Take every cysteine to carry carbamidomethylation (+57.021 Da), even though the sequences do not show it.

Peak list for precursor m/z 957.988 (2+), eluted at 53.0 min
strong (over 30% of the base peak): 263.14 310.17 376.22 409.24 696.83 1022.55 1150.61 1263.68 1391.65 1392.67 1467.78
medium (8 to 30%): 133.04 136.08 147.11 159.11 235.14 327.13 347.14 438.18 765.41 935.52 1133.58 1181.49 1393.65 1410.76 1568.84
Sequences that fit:
1) SVCTGFLQSAVQDIVYK, high
PTMs: only the fixed ones; Chemical formula: C85H135N21O27S; Calculated monoisotopic mass: 1913.9557 Da; Intensity explained: 80%; Bond coverage: 12 of 16; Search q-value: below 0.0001; Protein: Ras GTPase-activating protein 1 (NEZAVI_LOCUS7088, A0A9P0MNT4); Taxon: Nezara viridula; Precursor neutral mass: 1913.961 Da; Order taken from the database: S1-C3, A10-V11, Q12-D13
Annotated peaks:
m/z 263.14: internal VY
m/z 1022.55: y9
m/z 1263.68: y11
m/z 1150.61: y10
m/z 376.22: internal IVY
m/z 1467.78: y13
m/z 310.17: y2
m/z 409.24: y3
m/z 347.14: b3
m/z 136.08: imm(Y)
m/z 765.41: y6
m/z 133.04: imm(C(cam))
m/z 235.14: internal VY-CO
m/z 935.52: y8
m/z 1393.65: b13
m/z 1410.76: y12
m/z 159.11: a2
m/z 1133.58: y10-NH3
m/z 1568.84: y14
m/z 147.11: y1

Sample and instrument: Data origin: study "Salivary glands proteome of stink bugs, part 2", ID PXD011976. The material is from Nezara viridula. Salivary glands from four mature females dissected, crushed and sonicated in extraction buffer; reduced, alkylated, cleaned up with a 2D Clean-Up Kit, digested in solution with trypsin; LC-MS/MS on Q Exactive Plus, positive ion mode. Enzyme: trypsin. These spectra were measured on Q Exactive Plus.